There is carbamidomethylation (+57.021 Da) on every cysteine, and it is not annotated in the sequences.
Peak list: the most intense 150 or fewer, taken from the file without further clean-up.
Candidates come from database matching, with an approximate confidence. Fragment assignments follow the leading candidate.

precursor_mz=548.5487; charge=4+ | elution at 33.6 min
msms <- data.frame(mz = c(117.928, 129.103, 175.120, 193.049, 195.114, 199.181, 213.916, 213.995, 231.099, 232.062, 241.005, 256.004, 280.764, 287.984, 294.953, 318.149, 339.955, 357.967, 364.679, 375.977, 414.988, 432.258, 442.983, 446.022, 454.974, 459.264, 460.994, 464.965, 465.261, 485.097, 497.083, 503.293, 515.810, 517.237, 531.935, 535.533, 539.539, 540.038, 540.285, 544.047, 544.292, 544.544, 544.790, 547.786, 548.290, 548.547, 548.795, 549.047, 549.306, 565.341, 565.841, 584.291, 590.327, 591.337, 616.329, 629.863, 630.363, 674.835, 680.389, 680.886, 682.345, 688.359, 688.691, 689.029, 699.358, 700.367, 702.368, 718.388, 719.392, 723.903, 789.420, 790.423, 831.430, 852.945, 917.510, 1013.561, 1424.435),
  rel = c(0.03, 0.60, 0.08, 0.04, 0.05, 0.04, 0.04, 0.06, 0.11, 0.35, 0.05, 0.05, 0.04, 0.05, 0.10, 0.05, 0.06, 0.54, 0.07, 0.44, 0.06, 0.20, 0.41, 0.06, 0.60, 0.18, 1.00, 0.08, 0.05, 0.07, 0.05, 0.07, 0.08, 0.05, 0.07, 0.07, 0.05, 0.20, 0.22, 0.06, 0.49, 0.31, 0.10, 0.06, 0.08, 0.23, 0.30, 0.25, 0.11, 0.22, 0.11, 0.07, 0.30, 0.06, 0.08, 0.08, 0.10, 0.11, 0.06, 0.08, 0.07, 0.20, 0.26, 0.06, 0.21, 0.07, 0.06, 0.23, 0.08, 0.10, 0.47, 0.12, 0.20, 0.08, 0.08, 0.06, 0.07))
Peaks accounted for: 544.292 parent-NH3++++ | 789.420 y8 | 544.544 parent-NH3++++ isotope | 590.327 y6 | 548.795 parent++++ isotope | 688.691 y19+++ isotope | 549.047 parent++++ 2nd isotope | 548.547 parent++++ | 718.388 y7 | 565.341 y11++ | 432.258 y4 | 688.359 y19+++ | 459.264 y9++ | 790.423 y8 isotope | 565.841 y11++ isotope | 630.363 y12++ isotope | 544.790 parent-NH3++++ 2nd isotope | 723.903 y14++ | 629.863 y12++ | 680.886 y13++ isotope | 719.392 y7 isotope | 917.510 y9 | 175.120 y1 | 515.810 y10++ | 852.945 y16++ | 616.329 b5 | 364.679 b6-NH3++ | 503.293 y5 | 689.029 y19+++ 2nd isotope | 680.389 y13++ | 544.047 parent-H2O++++
Possible sequences:
  KTEKEESTEVLKAQSAGTVR (firm, 99%)
Elemental formula: C91H159N27O35
Taxon: Homo sapiens
Order not shown by the fragments: T2-K4, G17-V19

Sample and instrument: The sample material stems from Homo sapiens. The protein sample was treated with trypsin for digestion. Fragmentation used: HCD.